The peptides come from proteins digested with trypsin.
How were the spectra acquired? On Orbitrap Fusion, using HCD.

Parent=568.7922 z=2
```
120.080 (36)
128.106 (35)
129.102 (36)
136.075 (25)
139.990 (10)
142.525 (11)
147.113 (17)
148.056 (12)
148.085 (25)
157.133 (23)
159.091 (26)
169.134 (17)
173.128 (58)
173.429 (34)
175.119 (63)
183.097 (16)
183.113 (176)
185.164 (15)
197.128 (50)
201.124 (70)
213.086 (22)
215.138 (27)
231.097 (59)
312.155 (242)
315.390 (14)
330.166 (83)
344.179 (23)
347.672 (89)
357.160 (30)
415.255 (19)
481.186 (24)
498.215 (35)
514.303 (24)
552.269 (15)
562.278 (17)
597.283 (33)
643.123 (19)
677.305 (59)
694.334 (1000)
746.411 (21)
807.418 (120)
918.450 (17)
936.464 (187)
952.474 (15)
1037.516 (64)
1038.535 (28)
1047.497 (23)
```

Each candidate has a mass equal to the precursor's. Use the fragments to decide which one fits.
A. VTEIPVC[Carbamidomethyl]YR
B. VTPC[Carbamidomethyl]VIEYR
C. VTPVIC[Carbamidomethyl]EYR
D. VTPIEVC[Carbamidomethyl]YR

Final answer: A, VTEIPVC[Carbamidomethyl]YR. The matched b and y ions number 10 for A, 4 for B, 4 for C and 6 for D.

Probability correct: 0.99
Identified fragments: 136.075 imm Y, 169.134 int PV-CO, 173.128 a2, 175.119 y1, 183.113 b2-H2O, 197.128 int PV, 201.124 b2, 213.086 int TE-H2O, 231.097 int TE, 312.155 b3-H2O, 330.166 b3, 347.672 y5 2+, 357.160 int PVC[Carbamidomethyl], 481.186 y3-NH3, 498.215 y3, 597.283 y4, 677.305 y5-NH3, 694.334 y5, 807.418 y6, 918.450 y7-H2O, 936.464 y7, 1037.516 y8